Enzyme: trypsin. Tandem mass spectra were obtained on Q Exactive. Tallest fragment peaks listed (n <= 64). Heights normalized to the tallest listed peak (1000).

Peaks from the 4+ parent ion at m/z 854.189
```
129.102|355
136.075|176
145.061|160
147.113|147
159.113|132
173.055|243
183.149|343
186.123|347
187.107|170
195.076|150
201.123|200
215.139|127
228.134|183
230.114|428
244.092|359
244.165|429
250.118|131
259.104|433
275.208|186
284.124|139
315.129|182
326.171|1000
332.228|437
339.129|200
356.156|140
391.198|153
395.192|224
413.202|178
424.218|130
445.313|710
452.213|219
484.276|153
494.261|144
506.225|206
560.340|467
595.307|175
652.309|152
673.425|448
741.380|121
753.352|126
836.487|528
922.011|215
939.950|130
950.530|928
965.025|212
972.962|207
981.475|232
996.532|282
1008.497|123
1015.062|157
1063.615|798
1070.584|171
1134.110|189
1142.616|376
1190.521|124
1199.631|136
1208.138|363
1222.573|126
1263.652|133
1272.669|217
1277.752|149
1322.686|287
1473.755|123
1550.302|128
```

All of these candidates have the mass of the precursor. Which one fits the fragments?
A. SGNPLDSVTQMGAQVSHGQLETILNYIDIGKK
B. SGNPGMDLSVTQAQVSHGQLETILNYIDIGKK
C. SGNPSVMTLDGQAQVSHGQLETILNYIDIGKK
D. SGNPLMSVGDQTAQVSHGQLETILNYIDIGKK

Chosen: A (SGNPLDSVTQMGAQVSHGQLETILNYIDIGKK). Ion matches (b and y): 17 for A, 14 for B, 14 for C and 14 for D.

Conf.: confident, 99%
Peak assignments: 147.11 y1; 275.21 y2; 332.23 y3; 445.31 y4; 560.34 y5; 673.43 y6; 836.49 y7; 950.53 y8; 1063.62 y9; 1277.75 y11; 965.03 y17++; 1142.62 y21++; 1208.14 y22++; 1322.69 y24++; 145.06 b2; 259.10 b3; 356.16 b4; 129.10 y1-H2O; 1134.11 y21-NH3++; 1199.63 y22-NH3++; 1263.65 y23-NH3++; 339.13 b4-NH3; 452.21 b5-NH3; 159.11 int(SV-CO); 186.12 int(GK); 187.11 int(SV); 201.12 int(VT); 215.14 int(TI); 228.13 int(QV); 230.11 int(TQ); 326.17 int(PLD); 391.20 int(LNY); 413.20 int(PLDS); 506.23 int(NYID); 136.08 imm Y